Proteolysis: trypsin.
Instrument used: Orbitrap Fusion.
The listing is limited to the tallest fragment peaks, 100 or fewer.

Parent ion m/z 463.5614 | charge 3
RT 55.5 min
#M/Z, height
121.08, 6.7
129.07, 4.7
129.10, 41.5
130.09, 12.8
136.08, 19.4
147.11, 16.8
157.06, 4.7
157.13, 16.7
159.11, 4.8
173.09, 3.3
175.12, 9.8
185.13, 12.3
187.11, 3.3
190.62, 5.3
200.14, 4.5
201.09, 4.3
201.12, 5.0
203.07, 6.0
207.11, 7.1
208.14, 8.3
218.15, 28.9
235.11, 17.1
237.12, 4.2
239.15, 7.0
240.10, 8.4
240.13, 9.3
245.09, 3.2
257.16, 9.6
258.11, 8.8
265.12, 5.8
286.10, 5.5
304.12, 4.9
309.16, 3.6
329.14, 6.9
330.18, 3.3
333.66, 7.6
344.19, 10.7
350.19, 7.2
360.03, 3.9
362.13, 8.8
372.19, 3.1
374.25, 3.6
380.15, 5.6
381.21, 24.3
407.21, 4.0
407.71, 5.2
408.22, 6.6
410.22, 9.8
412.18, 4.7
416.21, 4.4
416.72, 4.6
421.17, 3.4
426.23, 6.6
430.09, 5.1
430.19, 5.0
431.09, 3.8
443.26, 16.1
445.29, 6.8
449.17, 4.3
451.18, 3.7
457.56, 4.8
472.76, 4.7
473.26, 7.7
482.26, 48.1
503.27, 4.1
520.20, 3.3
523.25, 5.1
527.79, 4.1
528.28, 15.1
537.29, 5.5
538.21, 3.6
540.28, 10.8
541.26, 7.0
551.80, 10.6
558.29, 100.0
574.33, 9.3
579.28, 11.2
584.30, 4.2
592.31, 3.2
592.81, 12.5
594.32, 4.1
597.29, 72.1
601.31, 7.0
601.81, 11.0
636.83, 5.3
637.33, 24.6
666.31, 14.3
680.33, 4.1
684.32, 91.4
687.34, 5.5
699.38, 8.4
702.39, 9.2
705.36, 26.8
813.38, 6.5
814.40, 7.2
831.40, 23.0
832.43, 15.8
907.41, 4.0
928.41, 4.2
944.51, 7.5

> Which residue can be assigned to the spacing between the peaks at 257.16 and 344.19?
The separation is 87.03, consistent with serine (S) at residue mass 87.03.

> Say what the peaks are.
147.11 y1 +K
218.15 y2 +A
381.21 y3 +Y
482.26 y4 +T
597.29 y5 +D
684.32 y6 +S
257.16 b2 +KQ
344.19 b3 +S
443.26 b4 +V
558.29 b5 +D
705.36 b6 +F
907.41 b8 +SD
129.10 y1-H2O
130.09 y1-NH3
200.14 y2-H2O
201.12 y2-NH3
579.28 y5-H2O
666.31 y6-H2O
333.66 y6-H2O^2
813.38 y7-H2O
928.41 y8-H2O
239.15 b2-H2O
240.13 b2-NH3
426.23 b4-NH3
540.28 b5-H2O
541.26 b5-NH3
687.34 b6-H2O
457.56 p-H2O^3
159.11 SV-CO internal
187.11 SV internal
203.07 SD internal
207.11 FS-CO internal
235.11 FS internal
237.12 TY-CO internal
265.12 TY internal
286.10 SDT-H2O internal
304.12 SDT internal
362.13 DTY-H2O internal
380.15 DTY internal
430.19 QSVD internal
451.18 FSDT internal
136.08 imm(Y)

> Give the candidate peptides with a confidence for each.
1) KQSVDFSDTYAK, 0.99
Probably mixed in: LAEQIEQEAAKR, 3+, precursor 462.58. Ions: y1 175.12, b2 185.13, y3 374.25, y4 445.29, y5 574.33, y6 702.39, y8 944.51